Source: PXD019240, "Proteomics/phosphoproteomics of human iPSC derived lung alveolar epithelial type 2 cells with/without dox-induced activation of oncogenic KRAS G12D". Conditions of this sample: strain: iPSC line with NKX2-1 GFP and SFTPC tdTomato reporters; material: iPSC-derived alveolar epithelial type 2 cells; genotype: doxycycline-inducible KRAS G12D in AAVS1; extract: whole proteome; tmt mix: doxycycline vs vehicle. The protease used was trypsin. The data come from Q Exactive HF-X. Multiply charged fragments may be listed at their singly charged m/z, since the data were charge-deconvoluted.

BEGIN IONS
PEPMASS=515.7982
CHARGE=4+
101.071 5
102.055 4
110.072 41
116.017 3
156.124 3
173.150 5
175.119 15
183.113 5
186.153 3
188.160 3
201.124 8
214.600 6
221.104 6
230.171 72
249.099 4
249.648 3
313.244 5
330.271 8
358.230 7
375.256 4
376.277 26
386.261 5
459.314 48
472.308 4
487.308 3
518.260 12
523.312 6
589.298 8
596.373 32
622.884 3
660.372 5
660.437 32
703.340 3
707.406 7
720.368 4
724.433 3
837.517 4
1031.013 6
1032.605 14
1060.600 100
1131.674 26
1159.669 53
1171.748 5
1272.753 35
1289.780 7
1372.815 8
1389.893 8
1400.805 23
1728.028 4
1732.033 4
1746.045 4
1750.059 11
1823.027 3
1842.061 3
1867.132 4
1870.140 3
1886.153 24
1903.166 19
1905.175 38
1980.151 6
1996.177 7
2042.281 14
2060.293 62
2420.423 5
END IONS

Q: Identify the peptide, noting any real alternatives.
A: [TMT6plex]-QC[Carbamidomethyl]ANK[TMT6plex]VLQHM[Oxidation]K[TMT6plex]
Chance of being right: 99%

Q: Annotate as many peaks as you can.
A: 101.071 = immonium Q, 110.072 = immonium H, 230.171 = cleaved tag, 358.230 = b1, 376.277 = y1, 459.314 = y2-CH4SO, 518.260 = b2, 523.312 = y2, 589.298 = b3, 596.373 = y3-CH4SO, 660.372 = y3, 703.340 = b4, 724.433 = y4-CH4SO, 837.517 = y5-CH4SO, 1032.605 = a5, 1060.600 = b5, 1131.674 = a6, 1159.669 = b6, 1272.753 = b7, 1372.815 = a8, 1400.805 = b8